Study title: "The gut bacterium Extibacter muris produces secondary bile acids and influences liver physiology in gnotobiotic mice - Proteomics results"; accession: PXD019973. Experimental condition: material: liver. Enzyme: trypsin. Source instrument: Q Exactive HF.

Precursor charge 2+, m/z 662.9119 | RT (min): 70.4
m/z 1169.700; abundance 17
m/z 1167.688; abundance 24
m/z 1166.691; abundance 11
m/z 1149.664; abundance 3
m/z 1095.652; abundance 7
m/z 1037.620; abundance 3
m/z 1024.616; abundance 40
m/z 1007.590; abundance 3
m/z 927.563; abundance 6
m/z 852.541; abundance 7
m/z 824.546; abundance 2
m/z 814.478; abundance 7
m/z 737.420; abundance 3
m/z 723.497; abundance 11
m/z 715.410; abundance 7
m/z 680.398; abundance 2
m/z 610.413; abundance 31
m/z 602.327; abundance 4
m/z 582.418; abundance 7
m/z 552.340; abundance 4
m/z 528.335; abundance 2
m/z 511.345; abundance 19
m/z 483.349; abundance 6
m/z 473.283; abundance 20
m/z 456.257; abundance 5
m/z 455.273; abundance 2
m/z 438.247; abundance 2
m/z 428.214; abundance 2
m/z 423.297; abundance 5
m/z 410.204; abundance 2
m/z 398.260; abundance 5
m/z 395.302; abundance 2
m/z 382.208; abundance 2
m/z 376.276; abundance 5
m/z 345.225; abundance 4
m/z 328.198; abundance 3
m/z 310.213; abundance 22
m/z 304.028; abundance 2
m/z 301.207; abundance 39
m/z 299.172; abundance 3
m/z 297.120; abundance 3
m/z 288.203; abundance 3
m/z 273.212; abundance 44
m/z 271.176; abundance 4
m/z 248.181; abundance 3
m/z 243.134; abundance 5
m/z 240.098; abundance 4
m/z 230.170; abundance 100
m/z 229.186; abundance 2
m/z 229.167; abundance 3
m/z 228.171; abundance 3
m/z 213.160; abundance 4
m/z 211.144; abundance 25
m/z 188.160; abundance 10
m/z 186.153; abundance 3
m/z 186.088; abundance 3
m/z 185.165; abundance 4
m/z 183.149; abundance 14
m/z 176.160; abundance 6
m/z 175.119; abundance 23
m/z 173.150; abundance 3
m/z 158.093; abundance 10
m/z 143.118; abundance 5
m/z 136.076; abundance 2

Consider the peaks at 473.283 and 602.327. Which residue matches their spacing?
The interval measures 129.044 and matches glutamate (E), residue mass 129.043.

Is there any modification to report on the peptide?
The answer is yes: a TMT 6/10/11-plex tag on the N-terminus.

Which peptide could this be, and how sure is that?
[TMT6plex]-APLVLEQGLR
Chance of being right: 99%

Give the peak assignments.
175.119,y1
288.203,y2
345.225,y3
473.283,y4
602.327,y5
715.410,y6
814.478,y7
927.563,y8
1024.616,y9
301.207,b1
398.260,b2
511.345,b3
610.413,b4
723.497,b5
852.541,b6
1037.620,b8
158.093,y1-NH3
271.176,y2-NH3
328.198,y3-NH3
455.273,y4-H2O
456.257,y4-NH3
1007.590,y9-NH3
273.212,a1
483.349,a3
582.418,a4
824.546,a6
183.149,int(PL-CO)
185.165,int(LV-CO)
186.088,int(QG)
211.144,int(PL)
213.160,int(LV)
243.134,int(LE)
299.172,int(QGL)
310.213,int(PLV)
423.297,int(PLVL)
428.214,int(LEQG)
552.340,int(PLVLE)
680.398,int(PLVLEQ)
230.170,whole tag

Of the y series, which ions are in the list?
y1, y2, y3, y4, y5, y6, y7, y8 and y9.

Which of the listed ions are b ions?
b1, b2, b3, b4, b5, b6 and b8.

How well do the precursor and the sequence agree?
Since the calculated m/z is 662.9111, the error works out to +1.1 ppm.

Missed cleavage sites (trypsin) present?
None.